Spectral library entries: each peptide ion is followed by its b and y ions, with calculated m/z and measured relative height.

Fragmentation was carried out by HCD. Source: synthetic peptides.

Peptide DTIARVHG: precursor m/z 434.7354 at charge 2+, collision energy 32
656.3726 18 b6
652.3889 62 y6
557.3042 21 b5
539.3049 100 y5
468.2677 9 y4
377.2219 14 y7^2+
326.6981 17 y6^2+
217.0819 22 b2
213.0982 16 y2

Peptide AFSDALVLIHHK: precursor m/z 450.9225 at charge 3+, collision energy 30
1132.6473 2 y10
1045.6152 4 y9
930.5883 11 y8
859.5512 21 y7
746.4672 83 y6
647.3987 100 y5
640.3615 8 y11^2+
605.2930 2 b6
566.8273 48 y10^2+
534.3147 44 y4
523.3113 11 y9^2+
492.2089 3 b5
465.7978 20 y8^2+
430.2793 14 y7^2+
421.2306 58 y3
421.1718 8 b4
373.7372 10 y6^2+
324.2030 7 y5^2+
306.1448 3 b3
284.1717 51 y2
267.6610 2 y4^2+
219.1128 31 b2
147.1128 10 y1

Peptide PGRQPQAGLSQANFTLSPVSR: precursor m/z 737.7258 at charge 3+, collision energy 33
1547.8176 1 y15
1476.7805 3 y14
1306.6750 16 y12
1305.6658 6 b13
1219.6429 10 y11
1191.6229 9 b12
1120.5858 11 b11
1091.5844 38 y10
1057.5587 5 y20^2+
1020.5472 56 y9
992.5272 18 b10
975.5132 6 b19^2+
906.5043 64 y8
905.4952 31 b9
792.4111 38 b8
777.3946 4 b15^2+
759.4359 100 y7
735.3896 23 b7
726.8707 9 b14^2+
664.3525 26 b6
658.3882 66 y6
653.8411 16 y12^2+
653.3365 20 b13^2+
596.3151 16 b12^2+
560.7965 25 b11^2+
546.2958 16 y10^2+
545.3042 72 y5
536.2939 3 b5
496.7672 22 b10^2+
458.2722 50 y4
453.7558 10 y8^2+
453.2512 23 b9^2+
439.2412 48 b4
396.7092 31 b8^2+
368.1985 11 b7^2+
361.2194 3 y3
332.6799 16 b6^2+
311.1826 17 b3
268.6506 1 b5^2+
262.1510 7 y2
229.6397 3 y4^2+
175.1190 16 y1
155.0815 4 b2

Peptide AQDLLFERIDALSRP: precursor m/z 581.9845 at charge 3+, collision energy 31
836.9545 2 y14^2+
772.9252 100 y13^2+
771.4359 2 y7
715.4117 32 y12^2+
658.8697 38 y11^2+
658.3519 3 y6
602.3276 36 y10^2+
543.3250 9 y5
528.7935 8 y9^2+
472.2878 1 y4
464.2722 5 y8^2+
428.2140 3 b4
359.2037 1 y3
315.1299 16 b3
200.1030 17 b2
116.0706 3 y1

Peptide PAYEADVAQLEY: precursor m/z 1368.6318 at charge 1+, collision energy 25
1200.5419 3 y10
1187.5579 72 b11
1058.5153 97 b10
1037.4786 2 y9
945.4312 100 b9
908.4360 3 y8
837.3989 3 y7
817.3727 81 b8
746.3356 97 b7
722.3719 3 y6
647.2672 100 b6
623.3035 3 y5
552.2664 4 y4
532.2402 31 b5
461.2031 27 b4
424.2078 1 y3
332.1605 9 b3
169.0972 3 b2

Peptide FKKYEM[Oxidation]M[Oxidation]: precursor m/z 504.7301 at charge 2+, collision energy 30
861.3845 28 y6
843.4069 18 b6
733.2896 100 y5
696.3715 17 b5
605.1946 10 y4
567.3289 11 b4
442.1312 6 y3
431.1959 39 y6^2+
422.2071 11 b6^2+
404.2656 11 b3
313.0887 37 y2
276.1707 38 b2
166.0532 67 y1

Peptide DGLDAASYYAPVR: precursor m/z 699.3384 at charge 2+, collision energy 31
1112.5371 46 y10
997.5101 36 y9
926.4730 71 y8
855.4359 100 y7
793.3363 1 b8
768.4039 39 y6
630.2729 4 b7
605.3406 45 y5
543.2409 9 b6
472.2038 16 b5
442.2773 34 y4
428.2216 3 y7^2+
401.1667 30 b4
371.2401 38 y3
286.1397 29 b3
274.1874 1 y2
175.1190 8 y1
173.0557 9 b2

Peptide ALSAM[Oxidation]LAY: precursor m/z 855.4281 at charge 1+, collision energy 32
674.3542 8 b7
603.3171 22 b6
513.2377 11 y4
490.2330 100 b5
343.1976 34 b4
272.1605 24 b3
253.1183 6 y2
185.1284 22 b2

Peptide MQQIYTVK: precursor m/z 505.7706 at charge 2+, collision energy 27
879.4935 27 y7
751.4349 100 y6
664.3123 1 b5
623.3763 36 y5
510.2922 38 y4
501.2490 6 b4
440.2504 13 y7^2+
388.1649 21 b3
347.2289 24 y3
260.1064 62 b2
246.1812 14 y2
147.1128 24 y1

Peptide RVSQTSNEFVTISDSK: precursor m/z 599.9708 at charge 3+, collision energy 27
1148.5695 5 b10
1139.5579 5 y10
1049.5011 28 b9
1025.5150 5 y9
902.4326 53 b8
896.4724 30 y8
773.3900 19 b7
749.4039 58 y7
659.3471 19 b6
650.3356 100 y6
625.3122 5 b11^2+
574.7884 5 b10^2+
572.3151 14 b5
549.2878 23 y5
525.2542 12 b9^2+
471.2674 14 b4
451.7200 40 b8^2+
436.2038 28 y4
375.2056 5 y7^2+
349.1718 7 y3
325.6714 5 y6^2+
286.6612 2 b5^2+
256.1768 2 b2
234.1448 14 y2
147.1128 12 y1

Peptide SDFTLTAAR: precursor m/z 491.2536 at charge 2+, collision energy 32
894.4680 3 y8
779.4410 44 y7
632.3726 100 y6
531.3250 92 y5
451.1823 8 b4
418.2408 82 y4
390.2242 1 y7^2+
350.1347 11 b3
317.1932 19 y3
266.1661 1 y5^2+
246.1561 7 y2
203.0663 30 b2
175.1190 16 y1

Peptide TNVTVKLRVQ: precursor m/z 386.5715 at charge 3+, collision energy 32
843.5411 48 y7
742.4934 38 y6
643.4250 100 y5
515.3300 84 y4
471.8084 12 y8^2+
422.2742 22 y7^2+
402.2459 19 y3
371.7503 9 y6^2+
322.2161 29 y5^2+
315.1663 5 b3
246.1448 4 y2
216.0979 21 b2
147.0764 40 y1

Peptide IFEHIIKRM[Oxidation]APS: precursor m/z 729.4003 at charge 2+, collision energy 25
1068.5983 9 y9
931.5394 28 y8
818.4553 44 y7
753.4294 23 b6
705.3712 19 y6
676.8790 28 b11^2+
672.8583 29 y11^2+
640.3453 47 b5
628.3526 100 b10^2+
599.3240 36 y10^2+
592.8340 16 b9^2+
577.2762 17 y5
534.8028 68 y9^2+
527.2612 47 b4
274.1397 8 y3
261.1598 9 b2
203.1026 26 y2